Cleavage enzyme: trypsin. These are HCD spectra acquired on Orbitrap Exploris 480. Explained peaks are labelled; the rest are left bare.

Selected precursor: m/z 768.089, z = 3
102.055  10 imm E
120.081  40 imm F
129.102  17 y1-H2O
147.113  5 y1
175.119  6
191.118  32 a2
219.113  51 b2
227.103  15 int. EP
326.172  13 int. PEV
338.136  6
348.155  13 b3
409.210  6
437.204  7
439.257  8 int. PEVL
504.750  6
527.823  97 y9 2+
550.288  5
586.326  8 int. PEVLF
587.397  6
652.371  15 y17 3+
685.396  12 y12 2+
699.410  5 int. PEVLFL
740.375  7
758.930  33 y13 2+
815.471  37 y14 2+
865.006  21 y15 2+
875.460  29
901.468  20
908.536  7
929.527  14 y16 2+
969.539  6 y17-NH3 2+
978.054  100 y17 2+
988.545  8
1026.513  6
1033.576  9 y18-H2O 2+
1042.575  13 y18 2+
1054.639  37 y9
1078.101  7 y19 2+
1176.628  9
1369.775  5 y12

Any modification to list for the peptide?
No reportable modification.

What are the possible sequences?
{"FAEPEVLFLSDPRVDKQALK": "99%"}
Likely interfering peptide: NPPNAFVQTGVSTIDGTNTLVR, charge 3, m/z 767.74; its peaks: y1 at 175.12, b7 at 740.38, y8 at 875.46, y9 at 988.55, y11 at 1176.63